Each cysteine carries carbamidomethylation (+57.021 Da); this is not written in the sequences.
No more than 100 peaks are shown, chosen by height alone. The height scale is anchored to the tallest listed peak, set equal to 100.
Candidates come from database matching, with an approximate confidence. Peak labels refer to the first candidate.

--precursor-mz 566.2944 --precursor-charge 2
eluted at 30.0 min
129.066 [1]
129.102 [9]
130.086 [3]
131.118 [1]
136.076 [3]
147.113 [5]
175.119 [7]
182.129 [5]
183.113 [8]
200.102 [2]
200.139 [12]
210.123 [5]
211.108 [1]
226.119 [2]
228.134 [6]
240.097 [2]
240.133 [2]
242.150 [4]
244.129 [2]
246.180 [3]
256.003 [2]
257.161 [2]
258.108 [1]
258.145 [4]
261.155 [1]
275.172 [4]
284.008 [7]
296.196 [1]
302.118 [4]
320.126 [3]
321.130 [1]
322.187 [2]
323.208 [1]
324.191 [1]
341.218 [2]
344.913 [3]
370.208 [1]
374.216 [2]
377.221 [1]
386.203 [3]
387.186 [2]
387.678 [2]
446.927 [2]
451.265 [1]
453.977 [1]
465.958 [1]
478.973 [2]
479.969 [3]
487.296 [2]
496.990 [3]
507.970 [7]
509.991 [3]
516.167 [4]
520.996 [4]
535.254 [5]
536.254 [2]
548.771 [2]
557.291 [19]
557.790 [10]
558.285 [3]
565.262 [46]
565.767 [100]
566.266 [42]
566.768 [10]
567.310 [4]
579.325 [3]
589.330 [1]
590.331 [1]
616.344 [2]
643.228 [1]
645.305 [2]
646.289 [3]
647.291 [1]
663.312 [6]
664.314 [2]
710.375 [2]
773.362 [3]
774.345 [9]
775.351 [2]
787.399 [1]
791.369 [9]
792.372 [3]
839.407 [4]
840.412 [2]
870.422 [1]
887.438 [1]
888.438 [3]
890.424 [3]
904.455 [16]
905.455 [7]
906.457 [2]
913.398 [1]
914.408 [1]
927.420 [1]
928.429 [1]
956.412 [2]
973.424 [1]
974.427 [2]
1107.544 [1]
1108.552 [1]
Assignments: 147.113 y1; 275.172 y2; 535.254 y4; 663.312 y5; 791.369 y6; 904.455 y7; 228.134 b2; 341.218 b3; 129.102 y1-H2O; 130.086 y1-NH3; 257.161 y2-H2O; 258.145 y2-NH3; 386.203 y3-H2O; 387.186 y3-NH3; 645.305 y5-H2O; 646.289 y5-NH3; 773.362 y6-H2O; 774.345 y6-NH3; 387.678 y6-NH3++; 210.123 b2-H2O; 211.108 b2-NH3; 323.208 b3-H2O; 324.191 b3-NH3; 451.265 b4-H2O; 579.325 b5-H2O; 839.407 b7-H2O; 200.139 a2; 557.291 p-H2O++; 240.097 internal-EQ-H2O; 242.150 internal-IQ; 258.108 internal-EQ; 370.208 internal-IQQ; 536.254 y4 iso1; 557.790 p-H2O++ iso1; 647.291 y5-NH3 iso1; 664.314 y5 iso1; 775.351 y6-NH3 iso1; 792.372 y6 iso1; 840.412 b7-H2O iso1; 905.455 y7 iso1; 906.457 y7 iso2
Proposed peptides:
#1 QVIQQMEQK [firm, 99%]
Mods: none
Matched intensity: 36%
Protein: Nucleobindin-2 (NUCB2, P80303)
Location: 391-399
Taxon: Homo sapiens

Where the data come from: Biological source: Homo sapiens. Fragmentation method: HCD.